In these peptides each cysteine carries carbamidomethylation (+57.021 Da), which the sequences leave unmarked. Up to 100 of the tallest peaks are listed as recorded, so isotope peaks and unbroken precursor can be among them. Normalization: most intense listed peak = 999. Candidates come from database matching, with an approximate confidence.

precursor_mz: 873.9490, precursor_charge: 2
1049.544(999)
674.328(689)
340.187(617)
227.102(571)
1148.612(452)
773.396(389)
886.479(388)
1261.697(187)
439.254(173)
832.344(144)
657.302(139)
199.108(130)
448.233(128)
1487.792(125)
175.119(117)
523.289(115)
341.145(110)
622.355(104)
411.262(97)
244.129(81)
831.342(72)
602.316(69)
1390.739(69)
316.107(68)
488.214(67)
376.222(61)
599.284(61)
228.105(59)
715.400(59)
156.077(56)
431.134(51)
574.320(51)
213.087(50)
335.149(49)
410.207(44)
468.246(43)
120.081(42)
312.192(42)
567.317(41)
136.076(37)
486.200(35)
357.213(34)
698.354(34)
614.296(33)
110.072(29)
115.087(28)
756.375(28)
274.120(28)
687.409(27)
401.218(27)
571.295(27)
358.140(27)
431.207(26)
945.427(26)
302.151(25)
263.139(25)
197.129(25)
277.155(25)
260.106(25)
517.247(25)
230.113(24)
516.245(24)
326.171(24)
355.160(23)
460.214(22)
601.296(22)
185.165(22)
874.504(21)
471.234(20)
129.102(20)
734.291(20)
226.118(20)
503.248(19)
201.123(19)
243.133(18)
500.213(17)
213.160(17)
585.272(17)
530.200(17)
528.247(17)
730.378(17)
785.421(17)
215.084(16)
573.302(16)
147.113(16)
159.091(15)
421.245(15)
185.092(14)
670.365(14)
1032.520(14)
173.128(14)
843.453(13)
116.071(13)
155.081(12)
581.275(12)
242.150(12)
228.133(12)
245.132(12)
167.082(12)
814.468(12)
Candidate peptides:
* AGMPELVYLVPELCR (99%)
Mods: only the fixed ones | Elemental formula: C78H127N19O22S2 | Calculated monoisotopic mass: 1745.8844 Da | Share of listed intensity explained: 74% | Bond coverage: 11 of 14 | Observed mass: 1745.883 Da
Identified fragments:
- 136.076: immonium Y
- 175.119: y1
- 185.165: LV-CO internal
- 197.129: VP internal
- 199.108: PE-CO internal
- 213.160: LV internal
- 227.102: PE internal
- 228.105: PE internal M+1
- 243.133: EL internal
- 260.106: b3
- 263.139: VY internal
- 274.120: LC internal
- 277.155: YL internal
- 326.171: VPE internal
- 335.149: y2
- 340.187: PEL internal
- 358.140: MPE internal
- 376.222: LVY internal
- 431.207: y3-NH3
- 439.254: PELV internal
- 448.233: y3
- 486.200: b5
- 500.213: PELC internal
- 581.275: b6-H2O
- 599.284: b6
- 602.316: PELVY internal
- 657.302: y5-NH3
- 674.328: y5
- 698.354: b7
- 715.400: PELVYL internal
- 756.375: y6-NH3
- 773.396: y6
- 886.479: y7
- 1032.520: y8-NH3
- 1049.544: y8
- 1148.612: y9
- 1261.697: y10
- 1390.739: y11
- 1487.792: y12

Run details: Organisms in this study: Spodoptera frugiperda and Trichoplusia ni. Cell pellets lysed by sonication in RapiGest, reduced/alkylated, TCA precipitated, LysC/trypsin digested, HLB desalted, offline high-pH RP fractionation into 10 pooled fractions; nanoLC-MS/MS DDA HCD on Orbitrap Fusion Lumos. Recorded for this sample: strain: Sf21; material: cells; extract: tryptic peptides, high pH reversed-phase prefractionated; method: MaxQuant Andromeda peak list, HCD FTMS. The protein sample was treated with trypsin for digestion. Fragment peaks have been charge-reduced to 1+ wherever their charge could be determined.